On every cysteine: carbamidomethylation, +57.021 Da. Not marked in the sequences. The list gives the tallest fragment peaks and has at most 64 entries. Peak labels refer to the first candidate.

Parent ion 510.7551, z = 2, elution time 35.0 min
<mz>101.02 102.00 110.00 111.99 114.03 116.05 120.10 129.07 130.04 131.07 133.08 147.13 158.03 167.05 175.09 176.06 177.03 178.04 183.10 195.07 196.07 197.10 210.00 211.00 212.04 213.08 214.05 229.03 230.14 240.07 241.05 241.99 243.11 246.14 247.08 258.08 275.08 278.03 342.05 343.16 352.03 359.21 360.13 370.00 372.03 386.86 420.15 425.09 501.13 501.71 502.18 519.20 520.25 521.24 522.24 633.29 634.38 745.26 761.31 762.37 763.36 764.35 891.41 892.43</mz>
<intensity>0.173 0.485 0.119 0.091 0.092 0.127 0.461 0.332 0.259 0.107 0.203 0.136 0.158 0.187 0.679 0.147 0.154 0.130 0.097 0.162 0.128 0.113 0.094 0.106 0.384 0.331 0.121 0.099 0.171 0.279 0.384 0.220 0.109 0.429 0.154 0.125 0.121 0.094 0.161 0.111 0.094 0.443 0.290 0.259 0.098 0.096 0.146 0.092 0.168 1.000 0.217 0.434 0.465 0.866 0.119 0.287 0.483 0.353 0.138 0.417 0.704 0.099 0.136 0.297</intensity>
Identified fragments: a1 at 102.00, y1-H2O at 129.07, y1 at 147.13, a2 at 230.14, b2-H2O at 240.07, b2-NH3 at 241.05, b2 at 258.08, y2 at 275.08, a3 at 359.21, b3-NH3 at 370.00, parent-H2O²⁺ at 501.71, y4 at 519.20, b5 at 633.29, y5 at 634.38, y6 at 763.36, y6 iso1 at 764.35, y7 at 891.41
Top hit: EQEDMLKK
Chance of being right: 0.99
Formula: C42H73N11O16S
Precursor mass error: -0.1 ppm
Explained intensity: 37%
Bonds covered: 7 of 7
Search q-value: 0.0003
Measured neutral mass: 1019.496 Da
Residues the ladder does not order: none

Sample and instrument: Proteins were cut into peptides with trypsin. For these spectra the fragmentation method was HCD. MS2 resolution: low (0.5 m/z tolerance).